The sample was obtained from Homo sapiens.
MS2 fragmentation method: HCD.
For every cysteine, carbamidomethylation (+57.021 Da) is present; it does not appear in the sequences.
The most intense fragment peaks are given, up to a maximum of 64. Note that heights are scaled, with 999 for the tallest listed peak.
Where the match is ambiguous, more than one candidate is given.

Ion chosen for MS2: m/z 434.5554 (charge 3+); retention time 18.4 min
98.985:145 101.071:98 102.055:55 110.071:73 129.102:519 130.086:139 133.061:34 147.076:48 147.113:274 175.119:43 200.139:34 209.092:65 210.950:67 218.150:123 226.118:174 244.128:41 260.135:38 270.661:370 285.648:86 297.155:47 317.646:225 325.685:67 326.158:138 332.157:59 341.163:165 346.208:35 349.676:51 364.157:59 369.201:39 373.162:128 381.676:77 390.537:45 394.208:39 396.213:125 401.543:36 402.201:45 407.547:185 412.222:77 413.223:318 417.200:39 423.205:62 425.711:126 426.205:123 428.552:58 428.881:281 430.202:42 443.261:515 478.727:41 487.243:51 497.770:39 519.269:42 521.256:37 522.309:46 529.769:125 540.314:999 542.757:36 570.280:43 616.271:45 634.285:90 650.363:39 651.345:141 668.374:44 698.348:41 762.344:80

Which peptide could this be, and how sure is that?
DKKM(ox)DQPPQAK, probability 0.99

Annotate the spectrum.
101.071 imm. Q
129.102 y1-18
130.086 y1-17
147.113 y1
200.139 y2-18
218.150 y2
226.118 b2-18
244.128 b2
260.135 b4^2
270.661 y5^2
297.155 internal-PQA
317.646 b5^2
346.208 y3
373.162 b6-17^2
381.676 b6^2
394.208 internal-PPQA
396.213 y10^3
413.223 precursor-64^3
428.552 precursor-18^3
428.881 precursor-17^3
430.202 b7^2
443.261 y4
478.727 b8^2
497.770 y9-64^2
521.256 y9-17^2
529.769 y9^2
540.314 y5
542.757 b9^2
616.271 b5-18
634.285 b5
651.345 y6-17
668.374 y6
698.348 b6-64
762.344 b6